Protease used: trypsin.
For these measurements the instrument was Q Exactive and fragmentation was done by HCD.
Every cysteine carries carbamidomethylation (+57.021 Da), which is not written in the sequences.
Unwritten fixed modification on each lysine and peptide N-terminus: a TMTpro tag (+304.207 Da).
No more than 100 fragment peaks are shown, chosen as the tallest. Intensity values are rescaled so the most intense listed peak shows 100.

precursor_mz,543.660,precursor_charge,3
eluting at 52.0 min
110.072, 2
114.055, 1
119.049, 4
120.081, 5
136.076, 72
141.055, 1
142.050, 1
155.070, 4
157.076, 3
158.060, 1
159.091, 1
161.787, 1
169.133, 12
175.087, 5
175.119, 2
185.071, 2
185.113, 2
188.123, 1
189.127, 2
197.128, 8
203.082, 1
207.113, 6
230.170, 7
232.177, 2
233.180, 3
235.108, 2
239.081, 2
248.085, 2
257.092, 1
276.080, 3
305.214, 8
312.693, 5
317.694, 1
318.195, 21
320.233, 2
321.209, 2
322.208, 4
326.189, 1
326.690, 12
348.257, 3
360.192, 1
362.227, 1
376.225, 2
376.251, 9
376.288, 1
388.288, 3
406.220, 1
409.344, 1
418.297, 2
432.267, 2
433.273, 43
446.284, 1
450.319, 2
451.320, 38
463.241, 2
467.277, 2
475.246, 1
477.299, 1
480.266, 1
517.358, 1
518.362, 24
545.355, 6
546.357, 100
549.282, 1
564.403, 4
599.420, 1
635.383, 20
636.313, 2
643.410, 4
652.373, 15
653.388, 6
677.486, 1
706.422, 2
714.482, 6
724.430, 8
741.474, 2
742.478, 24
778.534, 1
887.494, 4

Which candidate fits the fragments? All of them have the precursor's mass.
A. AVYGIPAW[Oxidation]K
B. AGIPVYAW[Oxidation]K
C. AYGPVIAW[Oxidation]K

It's B: AGIPVYAW[Oxidation]K. Per candidate, the matched b and y ions number 4 for A, 9 for B and 4 for C.

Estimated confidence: 0.90
Fragment annotation:
imm(Y): 136.08
imm(W): 159.09
internal-PV-CO: 169.13
internal-PV: 197.13
internal-YA-CO: 207.11
internal-YA: 235.11
cleaved tag: 305.21
a1: 348.26
internal-PVY: 360.19
b1: 376.25
b2: 433.27
y1: 451.32
a3: 518.36
b3: 546.36
y2-H2O: 635.38
b4: 643.41
y2: 653.39
y3-H2O: 706.42
a5: 714.48
y3: 724.43
b5: 742.48
y4: 887.49